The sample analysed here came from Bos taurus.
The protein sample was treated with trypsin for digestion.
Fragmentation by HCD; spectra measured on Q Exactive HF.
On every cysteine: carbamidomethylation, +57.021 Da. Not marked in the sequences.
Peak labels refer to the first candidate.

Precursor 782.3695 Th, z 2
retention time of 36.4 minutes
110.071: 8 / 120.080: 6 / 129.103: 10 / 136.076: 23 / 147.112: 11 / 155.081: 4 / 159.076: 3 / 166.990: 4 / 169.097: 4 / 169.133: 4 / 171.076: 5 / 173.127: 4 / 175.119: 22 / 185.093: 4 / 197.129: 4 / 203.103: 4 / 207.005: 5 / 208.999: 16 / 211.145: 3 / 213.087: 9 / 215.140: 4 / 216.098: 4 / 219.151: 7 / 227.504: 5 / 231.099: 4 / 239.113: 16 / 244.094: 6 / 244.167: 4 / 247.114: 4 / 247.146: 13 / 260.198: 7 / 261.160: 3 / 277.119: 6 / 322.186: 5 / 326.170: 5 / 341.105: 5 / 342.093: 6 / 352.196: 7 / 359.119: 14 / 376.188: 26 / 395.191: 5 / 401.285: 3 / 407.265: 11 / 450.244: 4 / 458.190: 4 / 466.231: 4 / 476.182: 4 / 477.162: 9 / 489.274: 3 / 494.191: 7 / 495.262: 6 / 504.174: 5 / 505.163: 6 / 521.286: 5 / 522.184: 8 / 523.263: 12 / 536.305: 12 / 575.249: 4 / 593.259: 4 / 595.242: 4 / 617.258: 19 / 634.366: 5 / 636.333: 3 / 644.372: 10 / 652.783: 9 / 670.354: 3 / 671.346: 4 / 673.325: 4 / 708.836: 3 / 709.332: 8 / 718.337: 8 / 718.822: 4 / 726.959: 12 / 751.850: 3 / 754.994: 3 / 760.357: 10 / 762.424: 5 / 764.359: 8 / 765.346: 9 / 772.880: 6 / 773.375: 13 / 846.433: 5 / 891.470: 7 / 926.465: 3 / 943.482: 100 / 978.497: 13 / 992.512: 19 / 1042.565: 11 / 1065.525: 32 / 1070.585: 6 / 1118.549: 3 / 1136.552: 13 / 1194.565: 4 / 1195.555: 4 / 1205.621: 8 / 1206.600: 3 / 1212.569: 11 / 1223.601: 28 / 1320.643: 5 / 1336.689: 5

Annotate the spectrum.
* 175.119 = y1
* 401.285 = y3
* 644.372 = y5
* 846.433 = y7
* 943.482 = y8
* 1042.565 = y9
* 1205.621 = y10
* 1320.643 = y11
* 718.337 = y12 2+
* 244.094 = b2
* 359.119 = b3
* 522.184 = b4
* 926.465 = y8-NH3
* 709.332 = y12-H2O 2+
* 341.105 = b3-H2O
* 342.093 = b3-NH3
* 504.174 = b4-H2O
* 505.163 = b4-NH3
* 216.098 = a2
* 494.191 = a4
* 136.076 = imm. Y

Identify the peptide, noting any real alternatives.
1. QDDYVPSDQDLLR [99%]

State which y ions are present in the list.
y1, y3, y5, y7, y8, y9, y10, y11 and y12.

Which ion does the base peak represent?
m/z 943.482 is identified as y8, representing the last 8 residues (PSDQDLLR), charge 1+.

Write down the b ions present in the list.
b2, b3 and b4.

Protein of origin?
Guanine nucleotide-binding protein G(s) subunit alpha isoforms short (GNAS, P04896), residues 187 to 199.